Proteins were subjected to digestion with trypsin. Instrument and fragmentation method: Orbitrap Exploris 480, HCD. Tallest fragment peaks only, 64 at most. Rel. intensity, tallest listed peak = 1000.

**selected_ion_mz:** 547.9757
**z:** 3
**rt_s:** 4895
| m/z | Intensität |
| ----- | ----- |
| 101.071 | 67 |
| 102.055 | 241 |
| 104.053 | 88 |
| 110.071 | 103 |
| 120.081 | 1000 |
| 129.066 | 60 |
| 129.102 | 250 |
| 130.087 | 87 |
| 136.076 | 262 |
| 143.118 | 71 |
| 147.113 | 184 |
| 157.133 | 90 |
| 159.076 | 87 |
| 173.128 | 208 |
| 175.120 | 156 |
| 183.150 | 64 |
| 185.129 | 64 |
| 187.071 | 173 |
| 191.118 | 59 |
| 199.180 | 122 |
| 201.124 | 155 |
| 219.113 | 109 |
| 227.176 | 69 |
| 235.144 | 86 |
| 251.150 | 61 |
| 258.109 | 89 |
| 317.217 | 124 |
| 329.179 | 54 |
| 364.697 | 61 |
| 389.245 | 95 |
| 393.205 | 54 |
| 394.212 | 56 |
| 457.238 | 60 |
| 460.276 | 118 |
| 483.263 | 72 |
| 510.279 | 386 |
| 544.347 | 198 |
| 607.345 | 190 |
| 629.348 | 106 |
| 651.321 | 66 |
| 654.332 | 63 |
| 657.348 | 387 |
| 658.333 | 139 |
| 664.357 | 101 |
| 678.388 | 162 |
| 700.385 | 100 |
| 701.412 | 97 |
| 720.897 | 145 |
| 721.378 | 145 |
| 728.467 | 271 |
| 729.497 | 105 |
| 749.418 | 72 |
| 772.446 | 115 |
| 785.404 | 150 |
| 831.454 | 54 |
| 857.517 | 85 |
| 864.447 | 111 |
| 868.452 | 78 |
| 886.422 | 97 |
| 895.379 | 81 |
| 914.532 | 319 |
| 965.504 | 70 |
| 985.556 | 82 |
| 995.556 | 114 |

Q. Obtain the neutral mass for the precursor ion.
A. 1640.905 Da [(m/z − 1.00728) × 3].

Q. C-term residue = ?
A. Lysine, K.

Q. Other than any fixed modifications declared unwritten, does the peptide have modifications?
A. Nope.

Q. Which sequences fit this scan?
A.
  NRAPAFAGEAINIGLK | firm, 99%

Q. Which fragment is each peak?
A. 120.081 imm F, 657.348 b6, 510.279 b5, 914.532 y9, 728.467 y7, 129.102 y1-H2O, 102.055 imm E, 544.347 y5, 147.113 y1, 785.404 b8, 317.217 y3, 629.348 a6, 258.109 internal AGE, 130.087 y1-NH3, 857.517 y8, 364.697 b7++, 393.205 b8++, 329.179 b6++
Another precursor seems to contribute: M[+15.9949]VKEFEDAAFALEK (3+, m/z 548.60): 460.276 y4, 607.345 y5, 651.321 b5, 749.418 y7, 864.447 y8